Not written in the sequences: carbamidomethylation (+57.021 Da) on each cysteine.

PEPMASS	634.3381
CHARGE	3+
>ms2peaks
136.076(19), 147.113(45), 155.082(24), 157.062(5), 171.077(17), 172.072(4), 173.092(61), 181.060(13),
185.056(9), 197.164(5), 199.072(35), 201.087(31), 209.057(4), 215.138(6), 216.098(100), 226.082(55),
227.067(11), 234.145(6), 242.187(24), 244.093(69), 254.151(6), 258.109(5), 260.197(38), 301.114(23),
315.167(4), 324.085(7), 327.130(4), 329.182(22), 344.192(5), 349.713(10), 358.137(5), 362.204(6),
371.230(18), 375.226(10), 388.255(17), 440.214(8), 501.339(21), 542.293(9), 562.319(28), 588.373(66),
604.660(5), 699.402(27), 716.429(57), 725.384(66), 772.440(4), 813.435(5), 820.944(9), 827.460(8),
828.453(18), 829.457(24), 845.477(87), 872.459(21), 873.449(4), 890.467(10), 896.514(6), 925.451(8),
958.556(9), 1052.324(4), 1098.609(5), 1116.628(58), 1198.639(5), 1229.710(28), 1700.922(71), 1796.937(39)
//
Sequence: NENGEKIGTIEQSLQIK (0.99)
Mods: none | Precursor error: +1.2 ppm | Backbone bonds with an ion: 12 of 16 | Protein's organism: Nitrososphaera viennensis
Fragment matches:
a2+	216.098
y7+	845.477
b2+	244.093
y5+	588.373
y10+	1116.628
y6+	716.429
b2-H2O+	226.082
y1+	147.113
y2+	260.197
y11+	1229.710
y6-NH3+	699.402
y15++	829.457
y2-H2O+	242.187
int(ENG)	301.114
int(QSL)	329.182
y4+	501.339
y3-NH3+	371.230
y7-NH3+	828.453
y3+	388.255
b2-NH3+	227.067
y6-H2O++	349.713
y15-NH3++	820.944
y8+	958.556
y7-H2O+	827.460
int(TI)	215.138
y10-H2O+	1098.609
int(EQ)	258.109
b3+	358.137
y14++	772.440
int(NG)	172.072
int(GEK)	315.167

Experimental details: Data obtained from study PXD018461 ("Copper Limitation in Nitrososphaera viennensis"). This sample is of Nitrososphaera viennensis EN76 origin. Proteolysis was carried out with trypsin. MS/MS acquired on Q Exactive Plus. Peaks come from MaxQuant's processed lists, in which most multiply charged fragments are given as 1+.